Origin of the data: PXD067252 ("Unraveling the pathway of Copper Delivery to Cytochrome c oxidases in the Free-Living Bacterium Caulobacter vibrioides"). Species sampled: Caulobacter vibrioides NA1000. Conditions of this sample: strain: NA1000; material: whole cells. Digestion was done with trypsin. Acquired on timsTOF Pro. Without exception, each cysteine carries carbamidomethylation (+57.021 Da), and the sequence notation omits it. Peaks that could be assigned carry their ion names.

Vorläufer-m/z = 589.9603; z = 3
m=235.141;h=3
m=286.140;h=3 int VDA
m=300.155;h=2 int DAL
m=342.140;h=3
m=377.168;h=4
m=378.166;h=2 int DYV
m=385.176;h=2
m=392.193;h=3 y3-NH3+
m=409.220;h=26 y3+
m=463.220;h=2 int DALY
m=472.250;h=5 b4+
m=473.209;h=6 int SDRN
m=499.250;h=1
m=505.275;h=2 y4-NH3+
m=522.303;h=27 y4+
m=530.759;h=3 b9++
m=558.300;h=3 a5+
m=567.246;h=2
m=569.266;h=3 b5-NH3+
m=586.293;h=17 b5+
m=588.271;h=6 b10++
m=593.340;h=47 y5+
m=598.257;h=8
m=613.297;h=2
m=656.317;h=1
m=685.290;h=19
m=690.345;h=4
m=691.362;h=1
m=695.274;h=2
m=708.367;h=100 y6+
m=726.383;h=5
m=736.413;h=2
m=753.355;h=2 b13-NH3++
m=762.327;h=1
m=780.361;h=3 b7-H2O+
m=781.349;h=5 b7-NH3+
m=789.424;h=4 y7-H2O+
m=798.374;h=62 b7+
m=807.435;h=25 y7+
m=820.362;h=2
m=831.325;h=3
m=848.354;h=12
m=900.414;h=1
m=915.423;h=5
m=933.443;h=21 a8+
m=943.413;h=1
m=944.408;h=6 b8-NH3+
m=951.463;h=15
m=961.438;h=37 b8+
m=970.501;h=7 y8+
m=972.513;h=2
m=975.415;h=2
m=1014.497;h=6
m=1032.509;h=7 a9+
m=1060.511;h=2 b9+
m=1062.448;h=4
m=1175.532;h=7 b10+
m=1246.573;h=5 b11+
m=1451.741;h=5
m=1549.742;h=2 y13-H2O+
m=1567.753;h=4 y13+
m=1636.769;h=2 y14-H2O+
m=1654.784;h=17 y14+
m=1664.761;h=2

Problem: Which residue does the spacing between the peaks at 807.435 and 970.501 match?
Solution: The separation is 163.066, consistent with tyrosine (Y) at residue mass 163.063.

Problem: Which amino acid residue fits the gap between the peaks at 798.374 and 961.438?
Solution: The gap is 163.064, which matches tyrosine (Y), residue mass 163.063.

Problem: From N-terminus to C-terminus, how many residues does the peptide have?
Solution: The peptide has 15 residues.

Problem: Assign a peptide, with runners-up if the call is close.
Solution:
1) LSDRNPDYVDALYAR - firm

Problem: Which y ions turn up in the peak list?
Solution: y3, y4, y5, y6, y7, y8, y13 and y14.

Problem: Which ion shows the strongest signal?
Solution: The m/z 708.367 peak is y6+, meaning the last 6 residues (DALYAR), charge 1+.

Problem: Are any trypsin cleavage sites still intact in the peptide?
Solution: 1, after R4.